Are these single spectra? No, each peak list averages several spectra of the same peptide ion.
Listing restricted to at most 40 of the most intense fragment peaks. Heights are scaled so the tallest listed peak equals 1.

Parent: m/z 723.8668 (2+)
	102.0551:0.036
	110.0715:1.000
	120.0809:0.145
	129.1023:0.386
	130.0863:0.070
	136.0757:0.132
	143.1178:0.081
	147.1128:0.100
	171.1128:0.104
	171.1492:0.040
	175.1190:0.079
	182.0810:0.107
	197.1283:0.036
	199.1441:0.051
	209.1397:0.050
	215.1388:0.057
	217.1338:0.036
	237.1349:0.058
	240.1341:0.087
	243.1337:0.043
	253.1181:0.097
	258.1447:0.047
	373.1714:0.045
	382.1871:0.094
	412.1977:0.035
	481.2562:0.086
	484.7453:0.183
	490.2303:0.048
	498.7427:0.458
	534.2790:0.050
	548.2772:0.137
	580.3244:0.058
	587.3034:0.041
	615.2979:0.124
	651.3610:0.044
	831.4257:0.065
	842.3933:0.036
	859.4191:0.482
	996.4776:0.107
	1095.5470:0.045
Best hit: KEDELPFHVVAY [99%]
Mods: none
Calculated mass: 1445.7191 Da
Matched intensity: 80%
Protein match: Carbamoyl phosphate synthase small chain (carA, P0A6F1)
Protein's organism: Escherichia coli
Explained peaks:
	102.0551:0.036 [imm. E]
	110.0715:1.000 [imm. H]
	120.0809:0.145 [imm. F]
	129.1023:0.386 [?]
	130.0863:0.070 [?]
	136.0757:0.132 [imm. Y]
	143.1178:0.081 [VA-CO internal]
	147.1128:0.100 [?]
	171.1128:0.104 [VA internal]
	171.1492:0.040 [VV-CO internal]
	175.1190:0.079 [?]
	182.0810:0.107 [y1+]
	197.1283:0.036 [?]
	199.1441:0.051 [VV internal]
	209.1397:0.050 [HV-CO internal]
	215.1388:0.057 [EL-CO internal]
	217.1338:0.036 [?]
	237.1349:0.058 [HV internal]
	240.1341:0.087 [b2-H2O+]
	243.1337:0.043 [EL internal]
	253.1181:0.097 [y2+]
	258.1447:0.047 [b2+]
	373.1714:0.045 [b3+]
	382.1871:0.094 [PFH internal]
	412.1977:0.035 [?]
	481.2562:0.086 [PFHV internal]
	484.7453:0.183 [?]
	490.2303:0.048 [b8-NH3++]
	498.7427:0.458 [b8++]
	534.2790:0.050 [?]
	548.2772:0.137 [b9++]
	580.3244:0.058 [PFHVV internal]
	587.3034:0.041 [a5+]
	615.2979:0.124 [b5+]
	651.3610:0.044 [PFHVVA internal]
	831.4257:0.065 [a7+]
	842.3933:0.036 [b7-NH3+]
	859.4191:0.482 [b7+]
	996.4776:0.107 [b8+]
	1095.5470:0.045 [b9+]

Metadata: Sample origin: Escherichia coli. Fragmentation was done with HCD.